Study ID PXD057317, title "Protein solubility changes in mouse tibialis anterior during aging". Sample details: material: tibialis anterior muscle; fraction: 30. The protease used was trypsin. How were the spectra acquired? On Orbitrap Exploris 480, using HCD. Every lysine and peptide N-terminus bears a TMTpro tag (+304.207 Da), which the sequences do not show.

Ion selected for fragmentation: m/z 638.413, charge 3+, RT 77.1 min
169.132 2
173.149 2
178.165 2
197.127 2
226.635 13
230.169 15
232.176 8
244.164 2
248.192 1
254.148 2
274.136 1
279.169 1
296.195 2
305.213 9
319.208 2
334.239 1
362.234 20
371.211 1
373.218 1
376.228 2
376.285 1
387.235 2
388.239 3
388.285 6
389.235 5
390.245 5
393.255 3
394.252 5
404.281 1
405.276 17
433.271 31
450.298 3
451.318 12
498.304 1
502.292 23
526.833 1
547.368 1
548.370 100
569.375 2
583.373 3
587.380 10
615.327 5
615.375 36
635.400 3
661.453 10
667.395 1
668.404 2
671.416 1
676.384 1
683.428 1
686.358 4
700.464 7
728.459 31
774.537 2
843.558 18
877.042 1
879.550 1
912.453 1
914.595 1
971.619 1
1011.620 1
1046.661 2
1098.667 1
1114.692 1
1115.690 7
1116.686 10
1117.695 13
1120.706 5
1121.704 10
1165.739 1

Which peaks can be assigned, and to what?
451.318 (y1 +K), 548.370 (y2 +P), 635.400 (y3 +S), 404.281 (b1 +V), 526.833 (b4++ +KES), 1165.739 (b5 +L), 583.373 (b5++), 683.428 (b7++ +IS), 843.558 (y5-H2O), 376.285 (a1), 305.213 (cleaved tag)

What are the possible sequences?
- VKESLISPK (99%)